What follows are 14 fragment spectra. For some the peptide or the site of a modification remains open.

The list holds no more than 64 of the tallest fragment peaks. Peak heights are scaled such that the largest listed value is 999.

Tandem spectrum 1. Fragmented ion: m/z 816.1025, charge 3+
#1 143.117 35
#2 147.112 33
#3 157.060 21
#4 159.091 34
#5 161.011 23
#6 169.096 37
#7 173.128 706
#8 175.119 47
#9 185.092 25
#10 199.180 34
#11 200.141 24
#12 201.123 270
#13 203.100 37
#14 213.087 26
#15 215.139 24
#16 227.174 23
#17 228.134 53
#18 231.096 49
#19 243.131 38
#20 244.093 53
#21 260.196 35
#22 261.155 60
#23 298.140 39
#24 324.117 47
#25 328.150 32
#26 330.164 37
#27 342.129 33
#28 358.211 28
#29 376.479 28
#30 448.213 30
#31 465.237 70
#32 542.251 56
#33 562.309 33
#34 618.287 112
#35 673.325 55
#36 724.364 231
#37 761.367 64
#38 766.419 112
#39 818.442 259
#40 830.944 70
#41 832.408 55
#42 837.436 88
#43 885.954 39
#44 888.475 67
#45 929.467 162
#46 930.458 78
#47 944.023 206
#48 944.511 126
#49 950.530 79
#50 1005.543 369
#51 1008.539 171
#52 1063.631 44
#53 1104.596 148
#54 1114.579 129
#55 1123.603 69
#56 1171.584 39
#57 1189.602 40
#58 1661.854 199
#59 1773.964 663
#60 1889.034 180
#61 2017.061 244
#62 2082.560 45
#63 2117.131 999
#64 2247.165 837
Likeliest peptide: SLETEILESLK[Methyl]SAGQENLETLK
Certainty: 40%
Labelled peaks: 147.112 (y1+), 260.196 (y2+), 1189.602 (y11+), 766.419 (y14++), 830.944 (y15++), 1773.964 (y16+), 944.023 (y17++), 1008.539 (y18++), 2117.131 (y19+), 1123.603 (y20++), 201.123 (b2+), 330.164 (b3+), 1171.584 (y11-H2O+), 1114.579 (y20-H2O++), 542.251 (b5-H2O+), 173.128 (a2+), 199.180 (int. IL-CO), 203.100 (int. ET-CO), 213.087 (int. ET-H2O), 215.139 (int. TL), 227.174 (int. IL), 228.134 (int. NL), 231.096 (int. ET), 243.131 (int. LE), 244.093 (int. EN)

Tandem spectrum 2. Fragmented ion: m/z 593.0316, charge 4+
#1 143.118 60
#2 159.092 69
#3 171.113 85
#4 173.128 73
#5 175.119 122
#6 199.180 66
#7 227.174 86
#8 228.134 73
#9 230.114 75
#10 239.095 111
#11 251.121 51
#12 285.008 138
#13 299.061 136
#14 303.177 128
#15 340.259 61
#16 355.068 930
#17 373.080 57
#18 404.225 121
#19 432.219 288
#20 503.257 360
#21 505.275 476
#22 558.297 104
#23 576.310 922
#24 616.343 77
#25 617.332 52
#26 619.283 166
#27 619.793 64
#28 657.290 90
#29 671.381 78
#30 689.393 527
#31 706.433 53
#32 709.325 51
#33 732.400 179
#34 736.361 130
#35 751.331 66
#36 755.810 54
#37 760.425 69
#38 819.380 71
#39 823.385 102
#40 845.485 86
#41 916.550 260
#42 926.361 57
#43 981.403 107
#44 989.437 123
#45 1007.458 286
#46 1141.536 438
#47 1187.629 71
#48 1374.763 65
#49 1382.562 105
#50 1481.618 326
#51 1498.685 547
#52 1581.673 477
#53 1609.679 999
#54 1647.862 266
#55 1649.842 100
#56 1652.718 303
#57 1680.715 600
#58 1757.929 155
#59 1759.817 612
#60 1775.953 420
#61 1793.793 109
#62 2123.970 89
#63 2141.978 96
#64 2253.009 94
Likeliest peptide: VQEQLSSLWEENQALATQTR with a calcium ion in place of two protons (+37.947 Da) (unlocalised)
Certainty: 40%
Labelled peaks: 175.119 (y1+), 404.225 (y3+), 505.275 (y4+), 576.310 (y5+), 689.393 (y6+), 760.425 (y7+), 2141.978 (y18+), 228.134 (b2+), 1481.618 (b12+), 1609.679 (b13+), 1680.715 (b14+), 1793.793 (b15+), 558.297 (y5-H2O+), 671.381 (y6-H2O+), 2123.970 (y18-H2O+), 2253.009 (y19-NH3+), 1652.718 (a14+), 159.092 (imm W)

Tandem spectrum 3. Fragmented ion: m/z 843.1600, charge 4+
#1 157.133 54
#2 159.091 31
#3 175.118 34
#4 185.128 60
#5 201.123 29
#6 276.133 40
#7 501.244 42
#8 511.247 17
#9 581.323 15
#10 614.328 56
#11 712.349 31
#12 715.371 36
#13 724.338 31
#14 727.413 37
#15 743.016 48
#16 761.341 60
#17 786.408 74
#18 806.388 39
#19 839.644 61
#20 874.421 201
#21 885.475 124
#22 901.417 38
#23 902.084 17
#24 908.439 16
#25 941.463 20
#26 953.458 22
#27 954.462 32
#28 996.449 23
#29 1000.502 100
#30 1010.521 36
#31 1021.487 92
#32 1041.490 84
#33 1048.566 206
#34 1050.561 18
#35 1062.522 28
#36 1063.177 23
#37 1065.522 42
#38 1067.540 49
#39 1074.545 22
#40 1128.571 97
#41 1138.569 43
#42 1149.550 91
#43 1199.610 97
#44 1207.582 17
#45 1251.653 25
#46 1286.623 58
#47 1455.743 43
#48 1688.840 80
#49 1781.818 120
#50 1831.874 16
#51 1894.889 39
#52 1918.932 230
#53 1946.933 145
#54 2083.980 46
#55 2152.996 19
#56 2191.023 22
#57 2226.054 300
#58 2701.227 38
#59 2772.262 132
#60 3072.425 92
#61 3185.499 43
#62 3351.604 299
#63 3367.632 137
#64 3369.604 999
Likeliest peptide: no peptide assigned

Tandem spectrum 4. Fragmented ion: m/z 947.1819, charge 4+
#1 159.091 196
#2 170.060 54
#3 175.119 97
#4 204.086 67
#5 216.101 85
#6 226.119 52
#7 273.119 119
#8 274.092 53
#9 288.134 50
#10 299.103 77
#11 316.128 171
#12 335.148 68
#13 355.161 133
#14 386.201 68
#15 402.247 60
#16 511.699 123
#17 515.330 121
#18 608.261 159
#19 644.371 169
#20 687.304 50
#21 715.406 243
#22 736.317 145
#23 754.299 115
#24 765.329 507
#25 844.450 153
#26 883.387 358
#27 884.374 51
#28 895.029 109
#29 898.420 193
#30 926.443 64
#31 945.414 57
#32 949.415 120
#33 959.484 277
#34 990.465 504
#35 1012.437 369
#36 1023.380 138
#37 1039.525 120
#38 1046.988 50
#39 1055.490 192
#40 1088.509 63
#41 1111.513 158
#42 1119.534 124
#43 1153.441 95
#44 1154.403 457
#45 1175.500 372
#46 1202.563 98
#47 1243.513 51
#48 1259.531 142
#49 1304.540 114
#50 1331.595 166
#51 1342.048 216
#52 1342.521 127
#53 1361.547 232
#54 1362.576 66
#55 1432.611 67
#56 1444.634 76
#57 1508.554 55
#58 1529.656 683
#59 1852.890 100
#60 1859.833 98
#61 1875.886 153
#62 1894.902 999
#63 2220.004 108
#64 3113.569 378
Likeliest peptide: no confident match

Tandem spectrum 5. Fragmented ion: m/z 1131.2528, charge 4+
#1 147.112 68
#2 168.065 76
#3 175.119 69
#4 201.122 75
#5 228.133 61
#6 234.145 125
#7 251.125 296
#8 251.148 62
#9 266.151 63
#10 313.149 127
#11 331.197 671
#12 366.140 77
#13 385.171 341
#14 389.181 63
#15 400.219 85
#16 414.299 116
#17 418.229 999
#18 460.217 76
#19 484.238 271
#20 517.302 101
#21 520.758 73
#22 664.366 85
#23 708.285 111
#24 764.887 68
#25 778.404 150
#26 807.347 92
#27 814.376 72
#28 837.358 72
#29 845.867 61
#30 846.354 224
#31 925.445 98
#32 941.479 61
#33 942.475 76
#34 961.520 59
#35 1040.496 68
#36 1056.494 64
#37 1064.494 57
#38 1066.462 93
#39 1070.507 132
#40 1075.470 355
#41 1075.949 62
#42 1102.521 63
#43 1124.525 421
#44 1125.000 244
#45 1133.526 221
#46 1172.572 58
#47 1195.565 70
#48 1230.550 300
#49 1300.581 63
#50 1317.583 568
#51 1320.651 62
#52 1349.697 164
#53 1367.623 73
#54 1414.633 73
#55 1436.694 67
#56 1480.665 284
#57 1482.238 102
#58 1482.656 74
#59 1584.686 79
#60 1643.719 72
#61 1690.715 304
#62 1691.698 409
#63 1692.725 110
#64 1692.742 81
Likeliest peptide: IHH[Carbamidomethyl]GFLYDEEDYNPFSQVPTGEVFYYSC[Carbamidomethyl]EYNFVSPSK
Certainty: 50%
Next best: IH[Carbamidomethyl]HGFLYDEEDYNPFSQVPTGEVFYYSC[Carbamidomethyl]EYNFVSPSK 10%
Same sequence; the site is what is uncertain.
Labelled peaks for the first candidate: 147.112 (y1+), 234.145 (y2+), 331.197 (y3+), 418.229 (y4+), 517.302 (y5+), 664.366 (y6+), 778.404 (y7+), 941.479 (y8+), 1070.507 (y9+), 1230.550 (y10+), 1317.583 (y11+), 1480.665 (y12+), 1643.719 (y13+), 251.148 (b2+), 1040.496 (b8+), 520.758 (b8++), 1690.715 (b13+), 845.867 (b13++), 1075.470 (b17++), 1125.000 (b18++), 400.219 (y4-H2O+), 484.238 (b4-H2O+), 837.358 (b13-NH3++), 1066.462 (b17-H2O++), 228.133 (int. QV), 385.171 (int. PTGE), 460.217 (int. PFSQ)

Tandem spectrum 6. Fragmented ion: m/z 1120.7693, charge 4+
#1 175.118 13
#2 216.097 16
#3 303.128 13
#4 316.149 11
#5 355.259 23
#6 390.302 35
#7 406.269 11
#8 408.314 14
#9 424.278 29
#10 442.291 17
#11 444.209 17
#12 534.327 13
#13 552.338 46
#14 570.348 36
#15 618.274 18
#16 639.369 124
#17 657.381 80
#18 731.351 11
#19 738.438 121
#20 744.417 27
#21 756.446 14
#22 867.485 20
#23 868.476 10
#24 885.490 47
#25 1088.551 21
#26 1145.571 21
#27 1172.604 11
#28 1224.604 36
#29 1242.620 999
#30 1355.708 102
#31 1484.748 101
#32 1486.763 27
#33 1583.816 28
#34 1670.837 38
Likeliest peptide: AAPFNNWM[Oxidation]ESAMEDLQDMFIVHTIEEIEGLISAH[Carbamidomethyl]DQFK
Certainty: 10%
Next best: AAPFNNWMESAMEDLQDM[Oxidation]FIVHTIEEIEGLISAH[Carbamidomethyl]DQFK 10%; AAPFNNWMESAM[Oxidation]EDLQDMFIVHTIEEIEGLISAH[Carbamidomethyl]DQFK 10%; AAP[Oxidation]FNNWMESAMEDLQDMFIVHTIEEIEGLISAH[Carbamidomethyl]DQFK 5%
Same sequence; the site is what is uncertain.
Labelled peaks for the first candidate: 731.351 (y5+), 1172.604 (y10+), 1484.748 (y25-NH3++)

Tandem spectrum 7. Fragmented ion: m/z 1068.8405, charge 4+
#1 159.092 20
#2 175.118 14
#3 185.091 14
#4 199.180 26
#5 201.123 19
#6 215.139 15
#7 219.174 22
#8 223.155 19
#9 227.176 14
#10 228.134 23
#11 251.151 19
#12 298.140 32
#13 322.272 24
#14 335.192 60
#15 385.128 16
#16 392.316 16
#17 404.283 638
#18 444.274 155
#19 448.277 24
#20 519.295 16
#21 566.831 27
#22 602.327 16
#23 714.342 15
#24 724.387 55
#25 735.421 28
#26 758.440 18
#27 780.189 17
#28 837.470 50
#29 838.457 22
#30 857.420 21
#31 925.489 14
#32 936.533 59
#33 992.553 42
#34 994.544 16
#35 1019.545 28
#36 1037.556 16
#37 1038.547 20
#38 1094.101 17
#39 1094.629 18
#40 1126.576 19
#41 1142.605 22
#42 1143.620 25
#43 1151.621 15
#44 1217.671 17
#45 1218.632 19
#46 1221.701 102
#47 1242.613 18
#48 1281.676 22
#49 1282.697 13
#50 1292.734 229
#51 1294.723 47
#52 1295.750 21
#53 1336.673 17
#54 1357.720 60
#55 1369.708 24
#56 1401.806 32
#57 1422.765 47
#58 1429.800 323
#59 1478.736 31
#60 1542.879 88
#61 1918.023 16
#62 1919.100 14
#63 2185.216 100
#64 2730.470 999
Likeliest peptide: unidentified

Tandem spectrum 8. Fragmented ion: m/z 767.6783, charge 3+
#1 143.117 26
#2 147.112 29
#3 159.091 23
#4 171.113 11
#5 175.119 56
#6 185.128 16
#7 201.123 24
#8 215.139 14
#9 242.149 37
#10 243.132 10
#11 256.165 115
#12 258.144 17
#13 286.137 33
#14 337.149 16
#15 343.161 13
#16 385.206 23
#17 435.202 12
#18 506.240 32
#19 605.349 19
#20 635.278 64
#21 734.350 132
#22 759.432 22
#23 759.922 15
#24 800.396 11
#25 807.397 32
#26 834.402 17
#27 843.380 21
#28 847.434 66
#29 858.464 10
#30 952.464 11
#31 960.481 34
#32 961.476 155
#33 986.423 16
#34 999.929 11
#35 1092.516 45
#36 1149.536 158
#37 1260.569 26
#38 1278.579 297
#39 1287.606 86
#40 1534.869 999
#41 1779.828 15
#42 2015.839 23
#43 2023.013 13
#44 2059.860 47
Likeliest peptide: IQC[Carbamidomethyl]VDGEWTTLPTC[Carbamidomethyl]VEQVK with a calcium ion in place of two protons (+37.947 Da) (unlocalised)
Certainty: 40%
Labelled peaks: 147.112 (y1+), 960.481 (y8+), 843.380 (y14++), 2059.860 (y17+), 242.149 (b2+), 159.091 (imm W)

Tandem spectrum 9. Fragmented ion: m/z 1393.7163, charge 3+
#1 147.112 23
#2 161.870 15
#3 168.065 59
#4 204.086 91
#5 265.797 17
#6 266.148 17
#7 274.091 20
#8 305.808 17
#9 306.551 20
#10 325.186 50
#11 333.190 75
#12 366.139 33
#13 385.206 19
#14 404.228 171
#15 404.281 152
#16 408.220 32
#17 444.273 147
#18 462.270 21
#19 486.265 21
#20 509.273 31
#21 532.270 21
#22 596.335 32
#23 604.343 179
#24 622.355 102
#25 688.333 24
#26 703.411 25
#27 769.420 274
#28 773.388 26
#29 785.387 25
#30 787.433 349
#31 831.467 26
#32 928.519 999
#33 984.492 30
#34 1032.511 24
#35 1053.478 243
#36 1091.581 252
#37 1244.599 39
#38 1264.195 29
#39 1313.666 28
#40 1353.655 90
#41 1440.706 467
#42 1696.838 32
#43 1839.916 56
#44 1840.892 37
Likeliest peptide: AAPSVTLFPPSSEELQAN[Deamidated]KATLVC[Carbamidomethyl]LISDFYPGAVTVAWK
Certainty: 70%
Next best: AAPSVTLFPPSSEELQ[Deamidated]ANKATLVC[Carbamidomethyl]LISDFYPGAVTVAWK 10%
Same sequence; the site is what is uncertain.
Labelled peaks for the first candidate: 147.112 (y1+), 333.190 (y2+), 404.228 (y3+), 604.343 (y5+), 703.411 (y6+), 831.467 (y8+), 928.519 (y9+), 1091.581 (y10+), 1440.706 (y13+), 1696.838 (y31++), 787.433 (b8+), 1840.892 (b18+), 1313.666 (b25++), 486.265 (y4-NH3+), 408.220 (b5-H2O+), 509.273 (b6-H2O+), 622.355 (b7-H2O+), 769.420 (b8-H2O+), 325.186 (int. PGAV), 385.206 (int. PSVT)

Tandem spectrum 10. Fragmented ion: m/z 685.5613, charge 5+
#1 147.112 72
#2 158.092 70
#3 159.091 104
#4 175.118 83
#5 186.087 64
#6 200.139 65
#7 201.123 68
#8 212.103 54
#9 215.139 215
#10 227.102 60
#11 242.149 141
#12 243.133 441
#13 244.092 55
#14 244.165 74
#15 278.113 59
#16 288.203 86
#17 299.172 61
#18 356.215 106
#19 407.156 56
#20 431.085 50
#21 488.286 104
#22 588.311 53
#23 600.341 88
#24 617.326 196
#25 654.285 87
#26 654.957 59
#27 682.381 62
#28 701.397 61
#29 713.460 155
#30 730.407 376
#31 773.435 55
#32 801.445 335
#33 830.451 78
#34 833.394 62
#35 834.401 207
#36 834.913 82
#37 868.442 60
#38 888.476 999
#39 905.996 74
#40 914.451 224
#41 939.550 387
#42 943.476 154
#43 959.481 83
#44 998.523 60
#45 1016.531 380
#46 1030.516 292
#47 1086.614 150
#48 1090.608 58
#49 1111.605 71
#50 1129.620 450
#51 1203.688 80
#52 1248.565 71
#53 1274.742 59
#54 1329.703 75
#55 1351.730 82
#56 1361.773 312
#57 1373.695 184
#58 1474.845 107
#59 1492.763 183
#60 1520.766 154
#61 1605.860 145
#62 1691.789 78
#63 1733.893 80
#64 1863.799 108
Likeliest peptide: no confident match

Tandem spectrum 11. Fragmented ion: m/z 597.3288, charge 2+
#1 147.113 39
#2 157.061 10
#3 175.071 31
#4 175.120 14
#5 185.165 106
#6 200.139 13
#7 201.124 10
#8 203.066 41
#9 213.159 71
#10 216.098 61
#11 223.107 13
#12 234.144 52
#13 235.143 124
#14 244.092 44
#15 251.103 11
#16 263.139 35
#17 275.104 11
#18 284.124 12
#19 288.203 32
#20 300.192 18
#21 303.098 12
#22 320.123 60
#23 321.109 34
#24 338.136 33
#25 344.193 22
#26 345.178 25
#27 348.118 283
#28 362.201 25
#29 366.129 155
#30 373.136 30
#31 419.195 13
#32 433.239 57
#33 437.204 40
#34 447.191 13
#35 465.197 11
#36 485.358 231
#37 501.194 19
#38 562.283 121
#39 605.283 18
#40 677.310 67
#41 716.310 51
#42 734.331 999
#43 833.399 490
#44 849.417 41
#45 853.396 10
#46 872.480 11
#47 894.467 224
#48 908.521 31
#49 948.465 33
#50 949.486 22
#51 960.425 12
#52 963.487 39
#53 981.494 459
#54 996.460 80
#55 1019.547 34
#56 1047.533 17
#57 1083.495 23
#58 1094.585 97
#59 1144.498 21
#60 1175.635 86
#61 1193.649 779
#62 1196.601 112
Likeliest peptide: VLSPADKTNVK and a sodium ion in place of a proton (+21.982 Da), position not fixed by the fragments
Certainty: 90%
From protein: Hemoglobin subunit alpha (HBA1, P69905)
Protein's organism: Homo sapiens
Labelled peaks: 147.113 (y1+), 894.467 (y8+), 981.494 (y9+), 1094.585 (y10+), 213.159 (b2+), 300.192 (b3+), 605.283 (b6+), 948.465 (b9+), 1047.533 (b10+), 963.487 (y9-H2O+), 185.165 (a2+), 1019.547 (a10+), 1193.649 (prec+)

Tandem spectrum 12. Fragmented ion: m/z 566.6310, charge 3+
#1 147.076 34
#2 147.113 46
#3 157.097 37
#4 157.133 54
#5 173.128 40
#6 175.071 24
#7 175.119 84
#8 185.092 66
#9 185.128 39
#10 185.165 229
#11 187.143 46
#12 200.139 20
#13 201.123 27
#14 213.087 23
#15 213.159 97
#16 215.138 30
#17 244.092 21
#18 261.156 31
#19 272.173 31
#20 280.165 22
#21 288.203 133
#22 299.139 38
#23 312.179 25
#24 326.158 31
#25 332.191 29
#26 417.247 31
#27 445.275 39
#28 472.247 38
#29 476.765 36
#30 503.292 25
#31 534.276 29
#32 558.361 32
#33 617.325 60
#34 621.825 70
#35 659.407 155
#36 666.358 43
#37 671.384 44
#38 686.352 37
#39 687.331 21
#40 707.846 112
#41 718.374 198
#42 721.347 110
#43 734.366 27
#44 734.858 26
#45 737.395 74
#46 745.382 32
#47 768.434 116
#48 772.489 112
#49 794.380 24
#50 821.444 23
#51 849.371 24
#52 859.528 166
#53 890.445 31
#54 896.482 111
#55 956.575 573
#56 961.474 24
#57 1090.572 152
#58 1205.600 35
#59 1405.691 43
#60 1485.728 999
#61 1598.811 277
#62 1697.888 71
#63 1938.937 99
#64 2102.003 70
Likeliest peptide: unassigned

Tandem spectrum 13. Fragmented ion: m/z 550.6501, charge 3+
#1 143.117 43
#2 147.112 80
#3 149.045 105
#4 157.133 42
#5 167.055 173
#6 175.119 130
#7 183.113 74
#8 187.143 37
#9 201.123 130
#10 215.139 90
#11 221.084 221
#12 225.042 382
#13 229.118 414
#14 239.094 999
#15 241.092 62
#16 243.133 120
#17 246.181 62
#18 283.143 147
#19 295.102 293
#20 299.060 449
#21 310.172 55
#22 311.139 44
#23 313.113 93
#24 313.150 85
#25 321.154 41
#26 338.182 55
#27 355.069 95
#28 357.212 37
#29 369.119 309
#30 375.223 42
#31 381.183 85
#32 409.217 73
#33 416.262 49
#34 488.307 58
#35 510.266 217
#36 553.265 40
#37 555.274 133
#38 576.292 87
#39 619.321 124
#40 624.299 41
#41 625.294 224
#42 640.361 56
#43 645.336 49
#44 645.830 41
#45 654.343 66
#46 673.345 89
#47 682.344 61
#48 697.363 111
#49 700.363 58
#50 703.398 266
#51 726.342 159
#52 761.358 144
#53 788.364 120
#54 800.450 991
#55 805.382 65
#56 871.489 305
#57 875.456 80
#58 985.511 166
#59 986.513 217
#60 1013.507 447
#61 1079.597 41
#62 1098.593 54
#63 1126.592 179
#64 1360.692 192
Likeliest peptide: unknown

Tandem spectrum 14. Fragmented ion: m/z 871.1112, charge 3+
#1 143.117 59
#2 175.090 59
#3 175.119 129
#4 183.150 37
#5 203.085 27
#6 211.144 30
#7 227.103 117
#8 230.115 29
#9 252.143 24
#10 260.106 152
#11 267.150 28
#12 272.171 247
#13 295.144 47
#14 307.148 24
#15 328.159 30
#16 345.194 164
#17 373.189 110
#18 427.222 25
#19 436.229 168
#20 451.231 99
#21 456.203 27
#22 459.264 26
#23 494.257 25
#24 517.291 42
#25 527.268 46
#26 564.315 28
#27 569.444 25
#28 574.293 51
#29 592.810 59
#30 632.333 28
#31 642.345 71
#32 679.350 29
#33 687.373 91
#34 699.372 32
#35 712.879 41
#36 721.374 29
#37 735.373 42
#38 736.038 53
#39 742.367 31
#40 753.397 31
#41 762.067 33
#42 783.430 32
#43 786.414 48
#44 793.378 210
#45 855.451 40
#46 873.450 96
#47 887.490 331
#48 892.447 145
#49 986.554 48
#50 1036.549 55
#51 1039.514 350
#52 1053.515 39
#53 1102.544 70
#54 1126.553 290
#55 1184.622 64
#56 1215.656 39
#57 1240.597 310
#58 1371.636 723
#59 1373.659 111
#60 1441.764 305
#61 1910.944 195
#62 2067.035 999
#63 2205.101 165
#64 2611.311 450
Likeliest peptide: none found

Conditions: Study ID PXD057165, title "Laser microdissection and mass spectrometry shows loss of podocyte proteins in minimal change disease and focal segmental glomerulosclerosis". The sample analysed here came from Homo sapiens. Observational proteomic study comparing podocyte proteins in laser-microdissected glomeruli from kidney biopsies of adults with minimal change disease and primary focal segmental glomerulosclerosis against membranous nephropathy (proteinuric control) and time-zero kidney transplant biopsies (nonproteinuric control). Each case was processed and analysed separately by label-free LC-MS/MS. Proteins were subjected to digestion with trypsin. Mass spectrometer: Q Exactive.